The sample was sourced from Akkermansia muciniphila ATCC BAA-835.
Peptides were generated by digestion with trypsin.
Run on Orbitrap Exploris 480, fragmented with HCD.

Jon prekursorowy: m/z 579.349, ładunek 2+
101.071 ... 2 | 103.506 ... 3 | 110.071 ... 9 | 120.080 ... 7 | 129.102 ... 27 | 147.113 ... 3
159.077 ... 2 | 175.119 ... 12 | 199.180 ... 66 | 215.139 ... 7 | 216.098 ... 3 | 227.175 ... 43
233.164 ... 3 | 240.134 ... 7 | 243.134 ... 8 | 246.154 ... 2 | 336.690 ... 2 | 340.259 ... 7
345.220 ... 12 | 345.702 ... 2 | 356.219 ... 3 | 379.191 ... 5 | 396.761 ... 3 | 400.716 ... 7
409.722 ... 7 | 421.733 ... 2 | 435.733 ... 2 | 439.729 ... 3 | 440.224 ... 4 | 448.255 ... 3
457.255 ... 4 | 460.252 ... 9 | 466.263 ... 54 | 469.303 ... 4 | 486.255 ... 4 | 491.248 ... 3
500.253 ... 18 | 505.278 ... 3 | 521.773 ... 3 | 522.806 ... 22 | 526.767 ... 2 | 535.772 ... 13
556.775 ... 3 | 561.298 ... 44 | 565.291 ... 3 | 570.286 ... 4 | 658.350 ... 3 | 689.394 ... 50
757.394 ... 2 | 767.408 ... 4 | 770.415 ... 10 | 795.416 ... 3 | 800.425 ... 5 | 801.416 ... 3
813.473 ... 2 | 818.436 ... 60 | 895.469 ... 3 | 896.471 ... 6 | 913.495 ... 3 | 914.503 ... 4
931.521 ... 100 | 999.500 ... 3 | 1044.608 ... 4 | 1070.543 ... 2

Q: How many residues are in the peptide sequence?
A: 10 amino acid residues.

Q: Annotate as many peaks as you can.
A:
175.12 y(1) +R
246.15 y(2) +A
345.22 y(3) +V
460.25 y(4) +D
561.30 y(5) +T
689.39 y(6) +K
818.44 y(7) +E
409.72 y(7)²⁺
931.52 y(8) +L
466.26 y(8)²⁺
1044.61 y(9) +I
522.81 y(9)²⁺
227.18 b(2) +LI
340.26 b(3) +L
469.30 b(4) +E
813.47 b(7) +KTD
336.69 y(6)-NH3²⁺
800.43 y(7)-H2O
801.42 y(7)-NH3
400.72 y(7)-H2O²⁺
457.26 y(8)-H2O²⁺
448.26 b(8)-NH3²⁺
199.18 a(2)
215.14 int(LE-CO)
243.13 int(LE)
356.22 int(ILE)

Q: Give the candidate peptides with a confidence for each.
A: LILEKTDVAR, confident

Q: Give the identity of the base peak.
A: The peak at m/z 931.521 comes from y(8), that is, the last 8 residues (LEKTDVAR), charge 1+.

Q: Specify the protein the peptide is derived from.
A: KH domain protein (Amuc_1820, B2UN27), residues 43 to 52.